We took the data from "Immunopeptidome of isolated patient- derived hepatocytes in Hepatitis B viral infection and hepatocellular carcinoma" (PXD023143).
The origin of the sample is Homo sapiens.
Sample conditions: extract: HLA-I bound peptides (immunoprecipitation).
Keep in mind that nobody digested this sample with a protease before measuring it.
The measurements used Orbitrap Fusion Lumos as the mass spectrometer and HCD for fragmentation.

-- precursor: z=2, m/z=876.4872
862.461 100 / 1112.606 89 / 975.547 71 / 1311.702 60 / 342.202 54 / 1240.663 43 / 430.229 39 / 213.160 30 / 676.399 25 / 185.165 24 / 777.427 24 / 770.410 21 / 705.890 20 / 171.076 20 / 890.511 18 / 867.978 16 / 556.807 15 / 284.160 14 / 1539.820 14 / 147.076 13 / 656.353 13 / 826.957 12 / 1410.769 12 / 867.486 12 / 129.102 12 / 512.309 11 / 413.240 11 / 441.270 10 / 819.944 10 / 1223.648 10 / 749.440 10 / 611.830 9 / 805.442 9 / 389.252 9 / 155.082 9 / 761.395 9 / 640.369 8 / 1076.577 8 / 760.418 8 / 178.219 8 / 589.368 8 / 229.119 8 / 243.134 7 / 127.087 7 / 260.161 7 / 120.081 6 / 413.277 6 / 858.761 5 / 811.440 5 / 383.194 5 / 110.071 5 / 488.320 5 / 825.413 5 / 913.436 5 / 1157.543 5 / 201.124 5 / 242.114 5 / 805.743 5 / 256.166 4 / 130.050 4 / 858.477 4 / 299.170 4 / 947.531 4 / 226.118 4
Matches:
- VLEVAQHLGESTVRTI	very strong, 99%
Mods: none
Molecular formula: C76H130N22O25
Calculated mass: 1750.9577 Da
Bond coverage: 14 of 15
Protein match: ATP synthase F(1) complex subunit beta, mitochondrial (ATP5F1B, P06576)
Residues: 96-111
Observed mass: 1750.960 Da
Peak annotations:
389.25,y3
488.32,y4
589.37,y5
676.40,y6
805.44,y7
862.46,y8
975.55,y9
1112.61,y10
556.81,y10^2+
1240.66,y11
1311.70,y12
656.35,y12^2+
1410.77,y13
705.89,y13^2+
1539.82,y14
770.41,y14^2+
826.96,y15^2+
213.16,b2
342.20,b3
441.27,b4
512.31,b5
640.37,b6
777.43,b7
890.51,b8
947.53,b9
1076.58,b10
760.42,b14^2+
1223.65,y11-17
611.83,y11-18^2+
185.17,a2
413.28,a4
867.49,parent-18^2+
867.98,parent-17^2+
201.12,internal TV
229.12,internal EV
243.13,internal LE
299.17,internal VAQ
413.24,internal LEVA
110.07,imm. H